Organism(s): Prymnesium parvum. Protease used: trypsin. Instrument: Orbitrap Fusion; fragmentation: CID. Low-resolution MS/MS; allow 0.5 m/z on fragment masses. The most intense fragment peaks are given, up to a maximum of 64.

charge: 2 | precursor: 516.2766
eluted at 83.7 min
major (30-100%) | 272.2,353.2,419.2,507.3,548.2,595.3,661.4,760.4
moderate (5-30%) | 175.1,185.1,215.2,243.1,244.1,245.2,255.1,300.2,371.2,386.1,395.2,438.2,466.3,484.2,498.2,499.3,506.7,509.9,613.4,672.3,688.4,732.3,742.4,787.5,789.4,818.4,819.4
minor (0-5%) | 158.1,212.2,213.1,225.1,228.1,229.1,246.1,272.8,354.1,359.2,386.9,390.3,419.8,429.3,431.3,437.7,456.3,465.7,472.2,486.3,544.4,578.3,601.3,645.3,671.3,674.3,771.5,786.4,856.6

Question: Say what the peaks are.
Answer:
| m/z | ion |
|---|---|
| 175.1 | y1 |
| 272.2 | y2 |
| 419.2 | y3 |
| 548.2 | y4 |
| 661.4 | y5 |
| 789.4 | y6 |
| 395.2 | y6++ |
| 243.1 | b2 |
| 371.2 | b3 |
| 484.2 | b4 |
| 613.4 | b5 |
| 760.4 | b6 |
| 158.1 | y1-NH3 |
| 255.1 | y2-NH3 |
| 225.1 | b2-H2O |
| 353.2 | b3-H2O |
| 466.3 | b4-H2O |
| 595.3 | b5-H2O |
| 742.4 | b6-H2O |
| 215.2 | a2 |
| 456.3 | a4 |
| 507.3 | p-H2O++ |
| 354.1 | b3-H2O isotope |

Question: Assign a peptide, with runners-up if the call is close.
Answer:
1. ELQLEFPR (near certain, 99%)

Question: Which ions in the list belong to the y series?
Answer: y1, y2, y3, y4, y5 and y6.

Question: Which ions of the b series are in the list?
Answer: b2, b3, b4, b5 and b6.

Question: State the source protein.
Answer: Uncharacterized protein (AB1Y20_019889, A0AB34JS46), residues 302 to 309.